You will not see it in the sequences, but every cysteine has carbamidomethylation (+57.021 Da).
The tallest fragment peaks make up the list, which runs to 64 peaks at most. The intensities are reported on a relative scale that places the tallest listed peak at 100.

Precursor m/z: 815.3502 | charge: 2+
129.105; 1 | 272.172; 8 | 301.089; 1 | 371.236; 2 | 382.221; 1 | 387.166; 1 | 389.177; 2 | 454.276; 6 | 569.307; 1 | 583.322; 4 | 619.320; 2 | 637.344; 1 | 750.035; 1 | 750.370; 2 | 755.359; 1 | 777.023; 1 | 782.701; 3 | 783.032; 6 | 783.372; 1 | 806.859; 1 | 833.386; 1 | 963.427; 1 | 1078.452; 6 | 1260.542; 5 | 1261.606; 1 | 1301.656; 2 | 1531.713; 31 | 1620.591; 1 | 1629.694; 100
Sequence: DDVSGFRGEDIS(ph)PR, probability 0.90
Modifications: phosphorylation on S12
Matched intensity: 68%
Cleavages seen: 4 of 13
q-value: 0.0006
Fragment assignments: 272.172: y2; 389.177: b7^2+; 454.276: y4-H3PO4; 569.307: y5-H3PO4; 755.359: y7-H3PO4; 963.427: b9; 1078.452: b10; 1260.542: b12-H3PO4; 1301.656: y12-H3PO4; 1629.694: prec

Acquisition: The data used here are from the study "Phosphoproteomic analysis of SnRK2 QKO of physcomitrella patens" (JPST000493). Experimental condition: organism: Physcomitrella patens. Digested with trypsin. Mass spectrometer: TripleTOF 5600.